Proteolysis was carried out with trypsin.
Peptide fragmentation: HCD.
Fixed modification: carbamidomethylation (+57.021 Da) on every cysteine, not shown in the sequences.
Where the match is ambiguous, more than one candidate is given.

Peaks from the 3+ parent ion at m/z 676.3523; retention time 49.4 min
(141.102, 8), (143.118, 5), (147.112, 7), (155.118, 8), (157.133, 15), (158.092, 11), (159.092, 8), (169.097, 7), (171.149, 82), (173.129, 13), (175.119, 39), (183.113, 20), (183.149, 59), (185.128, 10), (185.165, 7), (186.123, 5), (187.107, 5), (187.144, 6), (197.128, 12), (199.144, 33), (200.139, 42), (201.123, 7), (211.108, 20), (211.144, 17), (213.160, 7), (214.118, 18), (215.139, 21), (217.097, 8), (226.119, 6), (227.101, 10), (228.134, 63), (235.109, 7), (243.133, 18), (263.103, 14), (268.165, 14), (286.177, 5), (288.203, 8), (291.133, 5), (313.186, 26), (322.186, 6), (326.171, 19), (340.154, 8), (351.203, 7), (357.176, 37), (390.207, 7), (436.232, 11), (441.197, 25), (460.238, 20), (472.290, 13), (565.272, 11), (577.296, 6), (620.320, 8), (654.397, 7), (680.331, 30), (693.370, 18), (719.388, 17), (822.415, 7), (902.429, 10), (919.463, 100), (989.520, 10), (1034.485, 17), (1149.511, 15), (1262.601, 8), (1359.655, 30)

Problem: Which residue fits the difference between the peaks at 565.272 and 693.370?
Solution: Observed 128.098, residue mass 128.095, matched to lysine (K).

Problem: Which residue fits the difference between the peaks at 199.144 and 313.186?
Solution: Delta = 114.042; match: asparagine (N) (residue mass 114.043).

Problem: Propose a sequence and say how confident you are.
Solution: VVNLELPIDDPEKENFR
Match probability: 99%

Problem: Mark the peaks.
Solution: 158.09 -> y1-17 | 171.15 -> a2 | 175.12 -> y1 | 183.15 -> internal LP-28 | 186.12 -> internal VN-28 | 199.14 -> b2 | 200.14 -> internal NL-28 | 211.14 -> internal LP | 214.12 -> internal VN | 215.14 -> internal LE-28 | 227.10 -> internal PE | 228.13 -> internal NL | 243.13 -> internal LE | 313.19 -> b3 | 322.19 -> y2 | 326.17 -> internal PID | 357.18 -> internal NLE | 436.23 -> y3 | 441.20 -> internal PIDD | 460.24 -> y7(2+) | 565.27 -> y4 | 680.33 -> y11(2+) | 693.37 -> y5 | 822.42 -> y6 | 902.43 -> y7-17 | 919.46 -> y7 | 1034.49 -> y8 | 1149.51 -> y9 | 1262.60 -> y10 | 1359.66 -> y11